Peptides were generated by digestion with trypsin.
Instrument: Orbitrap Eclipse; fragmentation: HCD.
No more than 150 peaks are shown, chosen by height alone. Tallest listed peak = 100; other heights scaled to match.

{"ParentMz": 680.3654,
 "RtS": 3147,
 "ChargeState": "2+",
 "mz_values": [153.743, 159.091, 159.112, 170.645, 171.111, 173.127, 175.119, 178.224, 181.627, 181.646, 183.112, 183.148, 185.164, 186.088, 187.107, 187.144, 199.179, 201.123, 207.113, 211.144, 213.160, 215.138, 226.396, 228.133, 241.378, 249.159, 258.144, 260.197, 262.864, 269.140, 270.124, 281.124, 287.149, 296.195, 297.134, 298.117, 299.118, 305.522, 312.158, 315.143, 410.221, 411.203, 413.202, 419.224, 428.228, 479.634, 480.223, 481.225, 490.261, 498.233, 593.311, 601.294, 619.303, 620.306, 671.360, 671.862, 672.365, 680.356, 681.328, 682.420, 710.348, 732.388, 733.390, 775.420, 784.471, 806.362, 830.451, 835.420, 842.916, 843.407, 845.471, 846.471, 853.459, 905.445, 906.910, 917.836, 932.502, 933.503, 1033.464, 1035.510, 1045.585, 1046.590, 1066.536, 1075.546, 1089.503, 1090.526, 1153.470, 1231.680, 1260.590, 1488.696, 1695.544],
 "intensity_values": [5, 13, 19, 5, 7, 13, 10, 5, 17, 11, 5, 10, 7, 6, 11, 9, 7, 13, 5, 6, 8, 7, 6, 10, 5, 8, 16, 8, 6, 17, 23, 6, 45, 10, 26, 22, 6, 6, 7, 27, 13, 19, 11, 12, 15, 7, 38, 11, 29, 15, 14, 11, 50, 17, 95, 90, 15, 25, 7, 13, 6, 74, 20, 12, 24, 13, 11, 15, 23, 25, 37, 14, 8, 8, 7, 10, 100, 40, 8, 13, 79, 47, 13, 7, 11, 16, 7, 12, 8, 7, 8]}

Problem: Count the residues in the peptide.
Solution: 12 residues.

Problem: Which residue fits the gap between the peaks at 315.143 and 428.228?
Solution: It works out to 113.085, which fits leucine or isoleucine (L/I) (residue mass 113.084).

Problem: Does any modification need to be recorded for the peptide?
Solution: No, nothing to report.

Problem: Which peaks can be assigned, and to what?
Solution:
| m/z | ion |
|---|---|
| 419.224 | y4 |
| 490.261 | y5 |
| 619.303 | y6 |
| 732.388 | y7 |
| 845.471 | y8 |
| 932.502 | y9 |
| 1045.585 | y10 |
| 315.143 | b2 |
| 428.228 | b3 |
| 601.294 | y6-H2O |
| 297.134 | b2-H2O |
| 298.117 | b2-NH3 |
| 410.221 | b3-H2O |
| 411.203 | b3-NH3 |
| 498.233 | b4-NH3 |
| 287.149 | a2 |
| 671.360 | precursor-H2O++ |
| 173.127 | int. LS-CO |
| 183.112 | int. LS-H2O |
| 186.088 | int. AN |
| 201.123 | int. LS |
| 159.091 | Imm-W |
| 299.118 | b2-NH3 iso1 |
| 620.306 | y6 iso1 |
| 671.862 | precursor-H2O++ iso1 |
| 672.365 | precursor-H2O++ iso2 |
| 733.390 | y7 iso1 |
| 846.471 | y8 iso1 |
| 933.503 | y9 iso1 |
| 1046.590 | y10 iso1 |

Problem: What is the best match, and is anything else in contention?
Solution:
#1 QWLSLLEANASK - secure, 99%